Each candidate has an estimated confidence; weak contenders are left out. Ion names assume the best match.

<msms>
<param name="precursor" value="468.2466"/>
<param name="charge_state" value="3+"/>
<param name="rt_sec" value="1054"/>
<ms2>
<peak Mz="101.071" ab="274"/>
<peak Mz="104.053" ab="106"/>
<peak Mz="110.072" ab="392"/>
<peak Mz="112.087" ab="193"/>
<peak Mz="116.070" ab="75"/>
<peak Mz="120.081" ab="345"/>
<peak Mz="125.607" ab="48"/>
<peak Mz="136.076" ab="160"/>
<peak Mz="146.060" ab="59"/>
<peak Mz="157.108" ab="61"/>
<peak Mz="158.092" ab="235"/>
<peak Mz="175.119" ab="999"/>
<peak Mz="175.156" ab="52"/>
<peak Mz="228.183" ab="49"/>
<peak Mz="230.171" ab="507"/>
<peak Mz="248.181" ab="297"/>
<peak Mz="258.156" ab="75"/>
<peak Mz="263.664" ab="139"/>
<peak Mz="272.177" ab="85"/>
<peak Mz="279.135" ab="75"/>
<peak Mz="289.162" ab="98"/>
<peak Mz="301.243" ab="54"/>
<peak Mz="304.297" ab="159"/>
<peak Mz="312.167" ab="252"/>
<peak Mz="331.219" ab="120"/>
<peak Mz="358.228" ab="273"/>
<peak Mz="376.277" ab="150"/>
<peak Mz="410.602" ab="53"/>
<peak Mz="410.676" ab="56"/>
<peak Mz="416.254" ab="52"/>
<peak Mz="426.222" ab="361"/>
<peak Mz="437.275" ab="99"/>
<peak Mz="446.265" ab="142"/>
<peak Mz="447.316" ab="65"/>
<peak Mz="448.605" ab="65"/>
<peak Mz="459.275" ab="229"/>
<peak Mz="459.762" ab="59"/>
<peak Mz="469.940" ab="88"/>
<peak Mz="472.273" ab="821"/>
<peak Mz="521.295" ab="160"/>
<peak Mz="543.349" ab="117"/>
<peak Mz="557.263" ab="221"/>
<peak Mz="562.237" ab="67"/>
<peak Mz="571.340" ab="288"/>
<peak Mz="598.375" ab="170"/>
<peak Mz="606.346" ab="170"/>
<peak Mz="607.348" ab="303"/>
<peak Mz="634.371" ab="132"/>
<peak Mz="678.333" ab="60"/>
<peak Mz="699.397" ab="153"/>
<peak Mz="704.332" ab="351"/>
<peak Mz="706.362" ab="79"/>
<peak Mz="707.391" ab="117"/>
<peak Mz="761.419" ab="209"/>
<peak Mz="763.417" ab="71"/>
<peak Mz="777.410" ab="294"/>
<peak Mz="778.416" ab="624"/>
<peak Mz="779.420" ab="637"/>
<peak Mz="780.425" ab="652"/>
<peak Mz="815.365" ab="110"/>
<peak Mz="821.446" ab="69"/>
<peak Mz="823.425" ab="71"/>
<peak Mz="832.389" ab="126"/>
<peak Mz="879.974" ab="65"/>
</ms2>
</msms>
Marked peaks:
175.119: y(1)+ +R
289.162: y(2)+ +N
426.222: y(3)+ +H
557.263: y(4)+ +M
279.135: y(4)++
704.332: y(5)+ +F
832.389: y(6)+ +Q
358.228: b(1)+ +(tmt)-Q
472.273: b(2)+ +N
571.340: b(3)+ +V
699.397: b(4)+ +Q
157.108: y(1)-H2O+
158.092: y(1)-NH3+
815.365: y(6)-NH3+
543.349: a(3)+
101.071: immonium Q
104.053: immonium M
110.072: immonium H
112.087: immonium R-NH3
120.081: immonium F
230.171: cleaved tag
Best hit: (tmt)-QNVQFMHNR
P(correct): 99%
Also possible: none close
Calculated monoisotopic mass: 1401.7138 Da
Error: +2.9 ppm
Bond coverage: 8 of 8
Residues the ladder does not order: none

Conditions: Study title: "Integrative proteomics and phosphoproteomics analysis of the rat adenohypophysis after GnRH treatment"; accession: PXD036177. Sampled organism(s): Rattus norvegicus. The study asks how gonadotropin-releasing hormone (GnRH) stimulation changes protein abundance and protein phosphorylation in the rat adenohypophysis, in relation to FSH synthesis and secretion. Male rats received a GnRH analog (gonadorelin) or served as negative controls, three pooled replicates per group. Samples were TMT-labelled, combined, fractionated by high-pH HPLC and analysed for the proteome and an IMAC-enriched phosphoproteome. Recorded for this sample: material: adenohypophysis; multiplexed conditions: negative control and GnRH (gonadorelin) treated. The digest was prepared with trypsin. MS2 spectra: HCD, acquired on Q Exactive HF.